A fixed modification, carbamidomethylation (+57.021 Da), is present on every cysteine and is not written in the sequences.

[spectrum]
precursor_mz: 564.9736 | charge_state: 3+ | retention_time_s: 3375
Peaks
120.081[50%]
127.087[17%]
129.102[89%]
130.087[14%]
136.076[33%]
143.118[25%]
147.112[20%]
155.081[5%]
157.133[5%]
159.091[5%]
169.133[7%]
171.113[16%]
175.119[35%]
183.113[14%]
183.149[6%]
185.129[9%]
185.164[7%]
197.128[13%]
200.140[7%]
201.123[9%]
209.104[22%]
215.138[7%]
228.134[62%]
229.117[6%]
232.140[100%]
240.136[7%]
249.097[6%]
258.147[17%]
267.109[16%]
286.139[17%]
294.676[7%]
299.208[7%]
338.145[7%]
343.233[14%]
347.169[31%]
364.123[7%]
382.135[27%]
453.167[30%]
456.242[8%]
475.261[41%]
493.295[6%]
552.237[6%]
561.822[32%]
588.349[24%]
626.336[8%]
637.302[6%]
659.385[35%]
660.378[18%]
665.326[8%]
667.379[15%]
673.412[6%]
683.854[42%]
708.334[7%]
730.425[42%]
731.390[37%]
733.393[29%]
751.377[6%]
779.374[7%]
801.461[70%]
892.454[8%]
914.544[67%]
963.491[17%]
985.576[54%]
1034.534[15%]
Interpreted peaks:
175.119 → y1
232.140 → y2
347.169 → y3
475.261 → y4
588.349 → y5
294.676 → y5++
659.385 → y6
730.425 → y7
801.461 → y8
914.544 → y9
985.576 → y10
493.295 → y10++
561.822 → y11++
626.336 → y12++
683.854 → y13++
733.393 → y14++
228.134 → b3
708.334 → b7
779.374 → b8
892.454 → b9
963.491 → b10
1034.534 → b11
731.390 → b15++
751.377 → b16-NH3++
200.140 → a3
143.118 → internal-GL-CO
157.133 → internal-AL-CO
171.113 → internal-GL
185.129 → internal-AL
209.104 → internal-HA
249.097 → internal-EH-H2O
267.109 → internal-EH
338.145 → internal-EHA
382.135 → internal-DEH
Top candidate: GGLVDEHALAAALKDGR
Reliability: 99%
Close rivals: none
Mods: none | Chemical formula: C72H121N23O24 | Monoisotopic mass: 1691.8955 Da | Precursor error: +2.1 ppm | Share of listed intensity explained: 66% | Neutral mass: 1691.899 Da

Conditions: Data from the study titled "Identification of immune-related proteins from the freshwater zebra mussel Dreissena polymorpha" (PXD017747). Species: Dreissena polymorpha. The peptides come from proteins digested with trypsin. Note that the instrument was Q Exactive HF.